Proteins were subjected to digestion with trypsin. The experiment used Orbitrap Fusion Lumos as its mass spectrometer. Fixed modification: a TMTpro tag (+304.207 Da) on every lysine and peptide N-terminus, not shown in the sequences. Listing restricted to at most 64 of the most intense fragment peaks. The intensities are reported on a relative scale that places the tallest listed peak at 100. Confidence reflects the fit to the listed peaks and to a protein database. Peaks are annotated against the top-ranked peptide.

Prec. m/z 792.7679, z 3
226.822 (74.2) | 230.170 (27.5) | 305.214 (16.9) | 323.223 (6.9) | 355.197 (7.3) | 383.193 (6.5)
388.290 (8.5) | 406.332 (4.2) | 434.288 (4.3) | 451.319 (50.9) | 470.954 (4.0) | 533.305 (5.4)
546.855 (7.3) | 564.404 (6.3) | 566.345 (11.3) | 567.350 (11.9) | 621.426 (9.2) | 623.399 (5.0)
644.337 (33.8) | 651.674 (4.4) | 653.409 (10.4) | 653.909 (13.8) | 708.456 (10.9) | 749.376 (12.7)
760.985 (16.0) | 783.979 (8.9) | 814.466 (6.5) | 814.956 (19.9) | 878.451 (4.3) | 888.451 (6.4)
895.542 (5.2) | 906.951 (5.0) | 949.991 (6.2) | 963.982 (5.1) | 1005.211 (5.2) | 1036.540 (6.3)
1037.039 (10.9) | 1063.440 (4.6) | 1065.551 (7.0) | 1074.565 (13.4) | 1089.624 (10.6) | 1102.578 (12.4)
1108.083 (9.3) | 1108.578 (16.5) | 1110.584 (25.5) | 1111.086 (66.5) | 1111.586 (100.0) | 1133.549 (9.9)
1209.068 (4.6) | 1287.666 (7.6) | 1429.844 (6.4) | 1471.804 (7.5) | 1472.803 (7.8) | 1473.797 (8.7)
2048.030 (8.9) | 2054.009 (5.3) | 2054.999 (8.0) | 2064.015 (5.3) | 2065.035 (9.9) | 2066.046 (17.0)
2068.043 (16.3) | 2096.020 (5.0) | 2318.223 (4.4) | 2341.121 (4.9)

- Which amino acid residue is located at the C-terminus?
  It is lysine (K).

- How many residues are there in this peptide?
  Number of residues: 16.

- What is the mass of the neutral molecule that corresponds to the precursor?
  Mass (neutral) 2375.282 Da, computed as (m/z − 1.00728) × 3.

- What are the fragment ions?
  451.32 y1 | 564.40 y2 | 621.43 y3 | 708.46 y4 | 1089.62 y7 | 1471.80 y11 | 814.47 y12²⁺ | 533.31 b2 | 749.38 b4 | 1287.67 b9 | 644.34 b9²⁺ | 906.95 b14²⁺ | 434.29 y1-NH3 | 888.45 b5-NH3 | 383.19 int. PGLD | 305.21 intact tag | 1472.80 y11 13C | 1473.80 y11 13C2

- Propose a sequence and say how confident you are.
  {"PMTDRPGLDFSFSGLK": "99%"}

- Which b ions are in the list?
  b2, b4, b9 and b14.

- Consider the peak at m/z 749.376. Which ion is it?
  The peak at m/z 749.376 comes from b4, that is, the first 4 residues (PMTD), charge 1+.